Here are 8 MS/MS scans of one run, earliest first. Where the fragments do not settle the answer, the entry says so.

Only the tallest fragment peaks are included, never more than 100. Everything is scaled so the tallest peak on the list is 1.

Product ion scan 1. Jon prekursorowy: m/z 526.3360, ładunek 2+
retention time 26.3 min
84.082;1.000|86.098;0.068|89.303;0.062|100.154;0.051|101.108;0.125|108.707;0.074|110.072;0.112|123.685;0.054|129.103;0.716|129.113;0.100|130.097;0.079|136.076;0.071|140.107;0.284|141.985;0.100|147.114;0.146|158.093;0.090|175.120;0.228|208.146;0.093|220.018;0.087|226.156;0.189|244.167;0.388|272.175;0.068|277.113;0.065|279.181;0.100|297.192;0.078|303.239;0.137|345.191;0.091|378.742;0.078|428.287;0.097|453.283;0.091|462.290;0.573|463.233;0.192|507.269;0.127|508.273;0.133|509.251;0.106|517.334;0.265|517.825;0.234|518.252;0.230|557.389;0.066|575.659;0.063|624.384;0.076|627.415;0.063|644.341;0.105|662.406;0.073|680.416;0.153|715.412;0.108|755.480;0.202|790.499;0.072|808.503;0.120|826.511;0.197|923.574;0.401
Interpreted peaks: 147.11 (y1 +K), 244.17 (y2 +P), 428.29 (y3 +K(prop)), 627.42 (y5 +AK), 755.48 (y7 +GA), 826.51 (y8 +A), 923.57 (y9 +P), 462.29 (y9^2), 226.16 (b2 +KP), 297.19 (b3 +A), 624.38 (b7), 808.50 (b8 +K(prop)), 453.28 (b9^2 +P), 129.10 (y1-18), 208.15 (b2-18), 279.18 (b3-18), 790.50 (b8-18), 101.11 (a1), 517.33 (prec-18^2), 517.83 (prec-17^2), 84.08 (immonium K-17)
ID: KPAGAAKK(prop)PK, probable, 85%

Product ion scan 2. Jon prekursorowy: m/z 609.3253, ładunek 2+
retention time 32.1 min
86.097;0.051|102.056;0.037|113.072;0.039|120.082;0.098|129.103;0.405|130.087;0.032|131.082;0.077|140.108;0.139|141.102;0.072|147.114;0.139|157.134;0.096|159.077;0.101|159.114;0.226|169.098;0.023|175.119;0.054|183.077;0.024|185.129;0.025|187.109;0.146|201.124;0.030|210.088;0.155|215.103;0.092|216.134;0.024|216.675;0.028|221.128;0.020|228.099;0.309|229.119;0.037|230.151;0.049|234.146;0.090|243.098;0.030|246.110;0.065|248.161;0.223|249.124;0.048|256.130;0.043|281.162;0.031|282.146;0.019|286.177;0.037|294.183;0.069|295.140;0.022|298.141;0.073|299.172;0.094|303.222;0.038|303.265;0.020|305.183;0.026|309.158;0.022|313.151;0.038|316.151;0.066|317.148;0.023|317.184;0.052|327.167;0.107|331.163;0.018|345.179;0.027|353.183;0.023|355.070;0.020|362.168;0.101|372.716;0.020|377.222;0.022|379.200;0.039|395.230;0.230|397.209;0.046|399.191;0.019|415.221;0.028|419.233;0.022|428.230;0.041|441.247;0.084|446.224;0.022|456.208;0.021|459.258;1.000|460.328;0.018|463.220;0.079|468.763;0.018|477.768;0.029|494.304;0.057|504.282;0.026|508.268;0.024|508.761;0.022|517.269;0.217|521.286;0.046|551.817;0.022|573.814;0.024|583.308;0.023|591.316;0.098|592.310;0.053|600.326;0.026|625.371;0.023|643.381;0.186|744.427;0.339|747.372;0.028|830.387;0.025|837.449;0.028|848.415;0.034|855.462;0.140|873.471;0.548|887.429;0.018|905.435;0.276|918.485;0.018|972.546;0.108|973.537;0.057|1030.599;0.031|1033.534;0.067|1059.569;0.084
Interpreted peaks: 147.11 (y1 +K), 234.15 (y2 +S), 305.18 (y3 +A), 459.26 (y5 +PG), 643.38 (y6 +K(prop)), 744.43 (y7 +T), 372.72 (y7^2), 873.47 (y8 +E), 972.55 (y9 +V), 1059.57 (y10 +S), 159.08 (b2 +AS), 246.11 (b3 +S), 345.18 (b4 +V), 129.10 (y1-18), 130.09 (y1-17), 216.13 (y2-18), 441.25 (y5-18), 625.37 (y6-18), 855.46 (y8-18), 428.23 (y8-18^2), 477.77 (y9-18^2), 521.29 (y10-18^2), 228.10 (b3-18), 327.17 (b4-18), 456.21 (b5-18), 131.08 (a2), 317.18 (a4), 600.33 (prec-18^2), 159.11 (SV-28 internal), 169.10 (SV-18 internal), 187.11 (SV internal), 201.12 (VE-28 internal), 229.12 (VE internal), 286.18 (TK(prop) internal), 298.14 (SVE-18 internal), 313.15 (PGAS internal), 316.15 (SVE internal), 397.21 (ETK(prop)-18 internal), 415.22 (ETK(prop) internal), 102.06 (immonium E)
ID: ASSVETK(prop)PGASK, probable, 90%

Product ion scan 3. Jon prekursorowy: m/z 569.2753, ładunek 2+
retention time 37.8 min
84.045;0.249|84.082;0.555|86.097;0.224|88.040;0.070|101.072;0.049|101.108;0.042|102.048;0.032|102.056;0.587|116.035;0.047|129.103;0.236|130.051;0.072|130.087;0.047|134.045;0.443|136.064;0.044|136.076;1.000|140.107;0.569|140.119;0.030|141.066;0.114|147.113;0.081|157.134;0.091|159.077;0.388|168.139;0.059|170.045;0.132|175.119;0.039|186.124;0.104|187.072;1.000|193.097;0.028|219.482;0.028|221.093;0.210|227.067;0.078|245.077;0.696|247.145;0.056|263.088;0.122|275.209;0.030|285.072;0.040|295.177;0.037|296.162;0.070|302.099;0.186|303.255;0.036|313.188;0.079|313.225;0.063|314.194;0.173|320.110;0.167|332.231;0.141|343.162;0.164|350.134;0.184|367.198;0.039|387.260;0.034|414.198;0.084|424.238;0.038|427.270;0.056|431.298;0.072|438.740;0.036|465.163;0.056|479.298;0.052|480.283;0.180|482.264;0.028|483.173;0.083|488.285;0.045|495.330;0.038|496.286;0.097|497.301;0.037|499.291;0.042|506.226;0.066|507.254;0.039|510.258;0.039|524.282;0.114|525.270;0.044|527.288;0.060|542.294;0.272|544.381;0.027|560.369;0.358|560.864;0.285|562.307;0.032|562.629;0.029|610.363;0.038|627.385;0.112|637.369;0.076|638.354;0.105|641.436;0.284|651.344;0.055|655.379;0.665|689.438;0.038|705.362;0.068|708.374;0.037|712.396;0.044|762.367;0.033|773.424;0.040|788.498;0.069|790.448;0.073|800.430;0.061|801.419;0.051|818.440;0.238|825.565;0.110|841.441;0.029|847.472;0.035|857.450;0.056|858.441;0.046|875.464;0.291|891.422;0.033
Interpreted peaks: 134.05 (y1 +D), 263.09 (y2 +E), 320.11 (y3 +G), 483.17 (y4 +Y), 313.23 (b2 +KK(prop)), 427.27 (b3 +N), 542.29 (b4 +D), 655.38 (b5 +I), 818.44 (b6 +Y), 875.46 (b7 +G), 116.04 (y1-18), 245.08 (y2-18), 302.10 (y3-18), 465.16 (y4-18), 524.28 (b4-18), 525.27 (b4-17), 637.37 (b5-18), 638.35 (b5-17), 800.43 (b6-18), 801.42 (b6-17), 857.45 (b7-18), 858.44 (b7-17), 101.11 (a1), 627.39 (a5), 790.45 (a6), 847.47 (a7), 343.16 (NDI internal), 350.13 (YGE internal), 414.20 (K(prop)ND internal), 506.23 (NDIY internal), 84.05 (immonium E-18), 84.08 (immonium K-17), 86.10 (immonium L/I), 88.04 (immonium D), 102.06 (immonium E), 136.08 (immonium Y)
ID: KK(prop)NDIYGED, probable, 90%

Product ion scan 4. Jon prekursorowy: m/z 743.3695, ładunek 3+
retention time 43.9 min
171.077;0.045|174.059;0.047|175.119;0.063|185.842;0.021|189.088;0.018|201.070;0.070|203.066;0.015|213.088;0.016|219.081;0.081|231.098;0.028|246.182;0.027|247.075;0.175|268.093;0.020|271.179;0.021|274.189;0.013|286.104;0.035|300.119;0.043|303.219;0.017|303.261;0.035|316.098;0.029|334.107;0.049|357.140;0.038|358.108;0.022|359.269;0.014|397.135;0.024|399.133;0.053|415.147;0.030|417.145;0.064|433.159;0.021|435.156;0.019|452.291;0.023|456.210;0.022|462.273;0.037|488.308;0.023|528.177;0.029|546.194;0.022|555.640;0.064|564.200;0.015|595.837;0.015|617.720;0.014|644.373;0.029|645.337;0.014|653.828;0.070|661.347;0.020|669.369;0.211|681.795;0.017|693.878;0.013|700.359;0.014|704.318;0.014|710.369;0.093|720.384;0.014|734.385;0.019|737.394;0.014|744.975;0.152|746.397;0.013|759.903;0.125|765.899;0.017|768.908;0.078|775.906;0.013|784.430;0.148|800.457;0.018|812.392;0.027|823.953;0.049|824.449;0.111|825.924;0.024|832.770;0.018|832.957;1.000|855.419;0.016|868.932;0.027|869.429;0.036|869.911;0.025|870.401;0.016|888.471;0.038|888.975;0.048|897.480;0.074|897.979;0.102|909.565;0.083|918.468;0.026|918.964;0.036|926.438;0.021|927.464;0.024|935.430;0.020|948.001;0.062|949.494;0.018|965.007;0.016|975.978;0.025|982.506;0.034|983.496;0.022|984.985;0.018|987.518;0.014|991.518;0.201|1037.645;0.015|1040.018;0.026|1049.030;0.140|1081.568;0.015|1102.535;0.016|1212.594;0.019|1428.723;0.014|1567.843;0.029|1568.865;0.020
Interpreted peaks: 246.18 (y2 +VK), 359.27 (y3 +I), 488.31 (y4 +E), 1567.84 (y12), 784.43 (y12^2), 832.96 (y13^2 +P), 897.48 (y14^2 +E), 948.00 (y15^2 +T), 991.52 (y16^2 +S), 661.35 (y16^3), 1049.03 (y17^2 +D), 247.08 (b2 +MD), 334.11 (b3 +S), 435.16 (b4 +T), 564.20 (b5 +E), 935.43 (b15^2), 823.95 (y13-18^2), 824.45 (y13-17^2), 888.47 (y14-18^2), 982.51 (y16-18^2), 1040.02 (y17-18^2), 316.10 (b3-18), 417.15 (b4-18), 546.19 (b5-18), 219.08 (a2), 171.08 (ST-18 internal), 189.09 (ST internal), 203.07 (DS internal), 213.09 (TE-18 internal), 231.10 (TE internal), 433.16 (DSTE internal), 888.98 (y14-18^2+i), 897.98 (y14^2+i)
ID: MDSTEPPYSQKR(me2)YEEIVK, uncertain, 45%; or MDSTEPPYSQK(me2)RYEEIVK, uncertain, 40%

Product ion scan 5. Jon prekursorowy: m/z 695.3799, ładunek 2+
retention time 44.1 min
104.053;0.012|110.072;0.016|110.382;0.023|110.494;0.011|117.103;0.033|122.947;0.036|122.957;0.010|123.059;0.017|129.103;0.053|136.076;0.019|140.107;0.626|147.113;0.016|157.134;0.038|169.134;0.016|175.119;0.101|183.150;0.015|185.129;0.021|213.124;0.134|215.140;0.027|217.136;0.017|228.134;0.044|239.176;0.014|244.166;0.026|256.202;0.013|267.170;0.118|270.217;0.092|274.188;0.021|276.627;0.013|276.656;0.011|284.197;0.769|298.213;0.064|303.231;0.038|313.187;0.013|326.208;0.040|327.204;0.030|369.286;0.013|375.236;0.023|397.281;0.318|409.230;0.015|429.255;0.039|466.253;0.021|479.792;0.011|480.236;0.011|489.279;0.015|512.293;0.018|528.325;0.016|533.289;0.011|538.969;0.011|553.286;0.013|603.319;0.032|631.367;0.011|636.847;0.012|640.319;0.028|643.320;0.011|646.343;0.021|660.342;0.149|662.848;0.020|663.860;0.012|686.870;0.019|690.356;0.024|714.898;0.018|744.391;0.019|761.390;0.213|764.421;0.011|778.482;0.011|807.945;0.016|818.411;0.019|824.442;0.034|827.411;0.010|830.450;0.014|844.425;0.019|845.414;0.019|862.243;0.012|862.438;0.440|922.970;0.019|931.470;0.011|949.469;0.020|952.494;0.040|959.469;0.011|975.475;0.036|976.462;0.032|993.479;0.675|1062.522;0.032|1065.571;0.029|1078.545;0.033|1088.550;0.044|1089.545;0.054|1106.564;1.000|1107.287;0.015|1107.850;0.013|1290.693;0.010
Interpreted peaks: 175.12 (y1 +R), 274.19 (y2 +V), 375.24 (y3 +T), 489.28 (y4 +N), 603.32 (y5 +N), 660.34 (y6 +G), 761.39 (y7 +T), 862.44 (y8 +T), 993.48 (y9 +M), 1106.56 (y10 +L), 1290.69 (y11 +K(prop)), 284.20 (b2 +VK(prop)), 397.28 (b3 +L), 528.33 (b4 +M), 643.32 (y6-17), 844.43 (y8-18), 845.41 (y8-17), 975.48 (y9-18), 976.46 (y9-17), 1088.55 (y10-18), 1089.55 (y10-17), 636.85 (y11-18^2), 267.17 (b2-17), 256.20 (a2), 369.29 (a3), 686.87 (prec-17^2), 270.22 (K(prop)L-28 internal), 298.21 (K(prop)L internal), 429.26 (K(prop)LM internal), 104.05 (immonium M)
ID: VK(prop)LMTTGNNTVR, probable, 90%

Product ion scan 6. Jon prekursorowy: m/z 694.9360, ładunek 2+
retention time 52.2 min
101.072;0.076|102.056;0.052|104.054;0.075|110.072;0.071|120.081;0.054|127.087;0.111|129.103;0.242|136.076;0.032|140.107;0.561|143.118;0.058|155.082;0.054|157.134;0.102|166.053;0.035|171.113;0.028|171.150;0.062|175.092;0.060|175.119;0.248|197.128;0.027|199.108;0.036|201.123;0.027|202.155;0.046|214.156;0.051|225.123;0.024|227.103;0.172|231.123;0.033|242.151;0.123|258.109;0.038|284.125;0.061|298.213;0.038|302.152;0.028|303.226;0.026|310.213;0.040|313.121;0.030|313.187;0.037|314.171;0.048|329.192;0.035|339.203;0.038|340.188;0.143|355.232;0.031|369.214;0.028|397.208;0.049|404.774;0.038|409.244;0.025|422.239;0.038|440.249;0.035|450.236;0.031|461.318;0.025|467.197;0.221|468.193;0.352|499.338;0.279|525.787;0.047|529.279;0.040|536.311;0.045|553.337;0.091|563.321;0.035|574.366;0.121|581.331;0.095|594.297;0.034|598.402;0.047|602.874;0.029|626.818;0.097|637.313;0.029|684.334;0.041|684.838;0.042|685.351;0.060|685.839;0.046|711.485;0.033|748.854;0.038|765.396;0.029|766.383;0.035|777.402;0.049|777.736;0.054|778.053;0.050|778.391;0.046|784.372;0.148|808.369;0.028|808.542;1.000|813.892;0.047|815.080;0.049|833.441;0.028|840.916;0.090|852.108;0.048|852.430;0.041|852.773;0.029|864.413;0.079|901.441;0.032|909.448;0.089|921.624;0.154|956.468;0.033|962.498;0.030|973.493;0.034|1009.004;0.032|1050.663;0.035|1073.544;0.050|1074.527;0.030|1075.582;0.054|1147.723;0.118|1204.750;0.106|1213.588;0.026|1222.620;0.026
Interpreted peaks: 175.12 (y1 +R), 499.34 (y4 +PVK), 598.40 (y5 +V), 711.49 (y6 +L), 808.54 (y7 +P), 404.77 (y7^2), 921.62 (y8 +L), 461.32 (y8^2), 1050.66 (y9 +E), 1147.72 (y10 +P), 574.37 (y10^2), 1204.75 (y11 +G), 602.87 (y11^2), 242.15 (b2 +K(prop)G), 339.20 (b3 +P), 581.33 (b5 +EL), 225.12 (b2-17), 450.24 (b4-18), 563.32 (b5-18), 157.13 (a1), 214.16 (a2), 553.34 (a5), 284.13 (GPE internal), 310.21 (PLV internal), 340.19 (PEL internal), 397.21 (GPEL internal), 102.06 (immonium E)
ID: K(prop)GPELPLVPVKR, probable, 90%

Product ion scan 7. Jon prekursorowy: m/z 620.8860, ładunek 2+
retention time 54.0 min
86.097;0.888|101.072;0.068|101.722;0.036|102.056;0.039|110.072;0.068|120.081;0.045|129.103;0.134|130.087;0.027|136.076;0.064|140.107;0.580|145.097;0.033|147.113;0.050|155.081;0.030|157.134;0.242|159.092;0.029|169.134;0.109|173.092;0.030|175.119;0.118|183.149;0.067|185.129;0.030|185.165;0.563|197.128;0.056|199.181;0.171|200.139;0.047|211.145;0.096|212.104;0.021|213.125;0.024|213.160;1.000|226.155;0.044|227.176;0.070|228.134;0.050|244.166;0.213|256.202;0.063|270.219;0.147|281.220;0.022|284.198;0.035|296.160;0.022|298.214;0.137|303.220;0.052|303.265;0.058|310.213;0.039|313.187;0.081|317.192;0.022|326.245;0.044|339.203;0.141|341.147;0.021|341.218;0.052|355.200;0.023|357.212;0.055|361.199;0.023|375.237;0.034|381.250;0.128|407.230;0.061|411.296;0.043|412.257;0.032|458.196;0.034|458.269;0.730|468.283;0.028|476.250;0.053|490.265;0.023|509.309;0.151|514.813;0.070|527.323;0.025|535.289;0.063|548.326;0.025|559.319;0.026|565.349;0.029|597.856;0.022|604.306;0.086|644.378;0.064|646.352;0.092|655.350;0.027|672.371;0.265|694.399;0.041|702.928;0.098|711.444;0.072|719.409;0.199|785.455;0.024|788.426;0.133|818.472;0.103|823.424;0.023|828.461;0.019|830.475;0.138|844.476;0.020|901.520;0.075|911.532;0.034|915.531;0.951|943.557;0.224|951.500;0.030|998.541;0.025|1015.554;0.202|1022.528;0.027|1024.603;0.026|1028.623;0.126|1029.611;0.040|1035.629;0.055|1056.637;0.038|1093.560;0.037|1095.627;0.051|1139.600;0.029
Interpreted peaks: 175.12 (y1 +R), 317.19 (y3 +AA), 559.32 (y5 +LE), 646.35 (y6 +S), 830.48 (y7 +K(prop)), 943.56 (y8 +I), 1056.64 (y9 +L), 298.21 (b2 +K(prop)L), 411.30 (b3 +I), 407.23 (y7-17^2), 157.13 (a1), 270.22 (a2), 86.10 (immonium L/I), 102.06 (immonium E)
ID: K(prop)LIK(prop)SLEAAR, favoured, 75%

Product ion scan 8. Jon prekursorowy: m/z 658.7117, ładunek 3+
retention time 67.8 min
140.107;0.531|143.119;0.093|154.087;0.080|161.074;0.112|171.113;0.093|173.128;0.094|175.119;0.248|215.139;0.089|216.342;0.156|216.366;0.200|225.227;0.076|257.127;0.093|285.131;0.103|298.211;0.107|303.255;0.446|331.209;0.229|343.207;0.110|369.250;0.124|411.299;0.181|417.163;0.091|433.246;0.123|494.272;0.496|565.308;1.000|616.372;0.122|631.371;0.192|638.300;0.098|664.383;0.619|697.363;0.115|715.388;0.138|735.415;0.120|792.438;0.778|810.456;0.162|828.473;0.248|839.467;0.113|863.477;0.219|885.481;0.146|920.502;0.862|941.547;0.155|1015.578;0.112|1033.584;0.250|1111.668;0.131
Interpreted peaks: 175.12 (y1 +R), 331.21 (y3 +GV), 494.27 (y4 +Y), 565.31 (y5 +A), 664.38 (y6 +V), 735.42 (y7 +A), 792.44 (y8 +G), 863.48 (y9 +A), 920.50 (y10 +G), 1033.58 (y11 +L), 715.39 (b7), 828.47 (b8 +L), 941.55 (b9 +L), 1111.67 (b11 +LG), 697.36 (b7-18), 810.46 (b8-18), 161.07 (a2), 143.12 (LG-28 internal), 171.11 (LG internal), 257.13 (GAGA internal), 298.21 (LK(prop) internal), 369.25 (ALK(prop) internal), 411.30 (LK(prop)L internal)
ID: GMGTALK(prop)LLLGAGAVAYGVR, probable, 85%

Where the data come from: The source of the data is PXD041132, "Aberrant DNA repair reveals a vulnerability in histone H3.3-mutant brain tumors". The sample was taken from Homo sapiens. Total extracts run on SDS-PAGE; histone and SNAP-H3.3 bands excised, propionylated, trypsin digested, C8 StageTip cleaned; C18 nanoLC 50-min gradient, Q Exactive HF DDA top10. Recorded for this sample: strain: U2OS; material: cells (histone gel bands from total extract). Digestion: trypsin. MS/MS on Q Exactive HF, fragmentation by HCD.